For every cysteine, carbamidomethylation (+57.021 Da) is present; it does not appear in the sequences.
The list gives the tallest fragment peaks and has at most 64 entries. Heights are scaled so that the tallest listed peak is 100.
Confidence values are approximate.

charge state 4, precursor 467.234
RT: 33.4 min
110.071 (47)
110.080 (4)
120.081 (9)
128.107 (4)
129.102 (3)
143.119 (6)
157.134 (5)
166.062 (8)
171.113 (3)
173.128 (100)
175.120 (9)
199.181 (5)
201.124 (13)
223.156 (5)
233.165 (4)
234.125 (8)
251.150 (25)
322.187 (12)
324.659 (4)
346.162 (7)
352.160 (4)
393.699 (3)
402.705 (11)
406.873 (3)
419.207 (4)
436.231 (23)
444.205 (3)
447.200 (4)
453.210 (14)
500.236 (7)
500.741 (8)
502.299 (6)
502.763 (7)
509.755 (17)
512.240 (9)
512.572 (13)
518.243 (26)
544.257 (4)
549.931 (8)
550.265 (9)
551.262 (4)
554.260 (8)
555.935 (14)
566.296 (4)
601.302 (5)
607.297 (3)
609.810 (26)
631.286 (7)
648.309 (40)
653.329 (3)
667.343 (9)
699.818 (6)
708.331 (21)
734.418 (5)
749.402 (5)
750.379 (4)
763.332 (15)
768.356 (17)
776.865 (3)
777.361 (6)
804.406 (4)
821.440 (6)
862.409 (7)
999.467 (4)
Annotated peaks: 173.13 -> a2, 110.07 -> imm H, 648.31 -> y5, 518.24 -> y13+++, 609.81 -> b11++, 251.15 -> int. LH, 436.23 -> y3, 708.33 -> y12++, 768.36 -> y13-NH3++, 763.33 -> y6, 555.94 -> y14+++, 453.21 -> int. LHSD, 201.12 -> b2, 322.19 -> y2, 120.08 -> imm F, 175.12 -> y1, 500.74 -> y8++ isotope, 631.29 -> y5-NH3, 862.41 -> y7, 500.24 -> y8++, 502.76 -> b9++, 699.82 -> y12-NH3++, 777.36 -> y13++ isotope, 223.16 -> int. LH-CO, 419.21 -> y3-NH3, 324.66 -> y5++, 551.26 -> y4, 999.47 -> y8, 352.16 -> int. HVD, 776.87 -> y13++, 406.87 -> b11+++, 607.30 -> y10++, 653.33 -> b6
Candidate sequences:
- SILHSDTLHVDPDNFR - confident
Modifications: none | Chemical formula: C81H124N24O27 | Monoisotopic mass: 1864.9068 Da | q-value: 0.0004 | Residues whose order the peaks leave open: S1-I2, S5-D6, T7-L8

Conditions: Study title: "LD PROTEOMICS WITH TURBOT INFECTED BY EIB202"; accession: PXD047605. Sample source (organism): Scophthalmus maximus. Conditions of this sample: material: liver lipid droplets; time: 48 hours post-injection; treatment: PBS injection (control). Digestion was done with trypsin. Fragmentation by HCD; spectra measured on Q Exactive HF.